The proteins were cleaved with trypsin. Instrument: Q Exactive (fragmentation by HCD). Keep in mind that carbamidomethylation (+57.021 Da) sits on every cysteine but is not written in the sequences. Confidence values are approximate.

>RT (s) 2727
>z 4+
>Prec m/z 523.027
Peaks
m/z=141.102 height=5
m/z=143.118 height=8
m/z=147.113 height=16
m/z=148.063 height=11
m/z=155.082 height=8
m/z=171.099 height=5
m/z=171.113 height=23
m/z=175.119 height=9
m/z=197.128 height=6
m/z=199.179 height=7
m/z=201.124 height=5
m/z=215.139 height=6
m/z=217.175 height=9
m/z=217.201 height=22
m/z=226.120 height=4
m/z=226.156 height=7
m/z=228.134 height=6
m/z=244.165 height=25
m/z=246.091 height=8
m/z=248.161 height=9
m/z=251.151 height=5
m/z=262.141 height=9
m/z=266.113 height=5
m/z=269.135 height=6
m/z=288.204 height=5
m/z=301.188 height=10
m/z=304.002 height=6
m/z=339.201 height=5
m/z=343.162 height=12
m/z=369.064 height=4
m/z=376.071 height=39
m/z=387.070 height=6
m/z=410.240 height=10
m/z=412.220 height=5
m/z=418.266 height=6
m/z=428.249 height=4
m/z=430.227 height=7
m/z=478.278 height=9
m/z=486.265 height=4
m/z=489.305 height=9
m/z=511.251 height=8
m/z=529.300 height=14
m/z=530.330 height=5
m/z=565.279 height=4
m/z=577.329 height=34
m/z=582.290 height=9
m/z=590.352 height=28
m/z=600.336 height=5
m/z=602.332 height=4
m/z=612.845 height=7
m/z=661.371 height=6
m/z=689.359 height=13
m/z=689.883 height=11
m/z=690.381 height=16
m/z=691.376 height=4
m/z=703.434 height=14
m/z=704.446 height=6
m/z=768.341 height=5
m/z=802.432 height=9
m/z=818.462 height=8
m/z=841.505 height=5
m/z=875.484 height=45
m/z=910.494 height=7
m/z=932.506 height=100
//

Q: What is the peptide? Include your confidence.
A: IEGPNAEGPAPSQHLLPHPK
How sure: 0.98

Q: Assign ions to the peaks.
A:
y1: 147.113
y2: 244.165
y4: 478.278
y6: 704.446
y7: 841.505
y10^2: 577.329
y11^2: 612.845
y12^2: 661.371
y13^2: 689.883
b5: 511.251
b6: 582.290
y2-H2O: 226.156
a2: 215.139
internal-GPA: 226.120
y13^2+i: 690.381